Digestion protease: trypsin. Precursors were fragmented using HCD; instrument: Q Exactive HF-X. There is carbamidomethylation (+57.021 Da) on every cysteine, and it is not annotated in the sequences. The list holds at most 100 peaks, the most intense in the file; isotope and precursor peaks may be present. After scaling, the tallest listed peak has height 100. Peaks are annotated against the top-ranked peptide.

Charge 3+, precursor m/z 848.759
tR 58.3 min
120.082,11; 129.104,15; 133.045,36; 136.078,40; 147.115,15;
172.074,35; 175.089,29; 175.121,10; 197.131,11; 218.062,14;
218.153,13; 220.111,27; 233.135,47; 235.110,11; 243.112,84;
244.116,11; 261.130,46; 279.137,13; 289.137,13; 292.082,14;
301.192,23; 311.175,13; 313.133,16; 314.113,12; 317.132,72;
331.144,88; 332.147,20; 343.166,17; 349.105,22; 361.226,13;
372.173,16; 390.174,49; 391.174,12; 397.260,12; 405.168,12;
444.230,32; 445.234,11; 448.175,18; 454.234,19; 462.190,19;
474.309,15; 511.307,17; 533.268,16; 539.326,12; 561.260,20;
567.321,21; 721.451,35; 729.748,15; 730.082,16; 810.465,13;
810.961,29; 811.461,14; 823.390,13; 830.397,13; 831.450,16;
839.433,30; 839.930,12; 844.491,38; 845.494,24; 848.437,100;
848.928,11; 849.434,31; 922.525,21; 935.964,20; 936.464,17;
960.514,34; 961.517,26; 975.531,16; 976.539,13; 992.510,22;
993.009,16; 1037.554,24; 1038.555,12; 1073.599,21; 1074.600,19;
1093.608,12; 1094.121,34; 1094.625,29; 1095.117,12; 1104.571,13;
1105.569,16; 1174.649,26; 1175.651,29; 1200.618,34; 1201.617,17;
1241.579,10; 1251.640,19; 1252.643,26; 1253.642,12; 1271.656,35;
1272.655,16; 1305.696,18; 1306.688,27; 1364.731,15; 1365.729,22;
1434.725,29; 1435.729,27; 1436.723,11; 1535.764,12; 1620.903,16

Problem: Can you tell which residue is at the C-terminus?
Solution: Lysine, written K.

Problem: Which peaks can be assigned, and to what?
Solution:
ion	m/z
y1	147.115
y3	397.260
y4	511.307
y6	721.451
y6^2	361.226
y8	922.525
y9	1037.554
y10	1200.618
y11	1271.656
y12	1434.725
y13	1535.764
y16^2	935.964
y17^2	992.510
b3	317.132
b4	448.175
b5	561.260
y19-H2O^2	1105.569
a2	129.104
a3	289.137
a5	533.268
int. GCM	349.105
int. CMI	405.168
int. GCMI	462.190
imm. C(cam)	133.045
imm. Y	136.078
y16^2 13C	936.464
y17^2 13C	993.009
y9 13C	1038.555
y10 13C	1201.617
y11 13C	1272.655
y12 13C	1435.729
y12 13C2	1436.723

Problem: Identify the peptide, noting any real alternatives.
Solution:
- VGCMIIYATTYAYDSNPINHLK: very strong
Likely also present: M[Oxidation]LEMTIEELDLSVR (2+), giving y1 175.121, b2 261.130, b3 390.174, y4 474.309, y8 960.514, y9 1073.599, y10 1174.649, y11 1305.696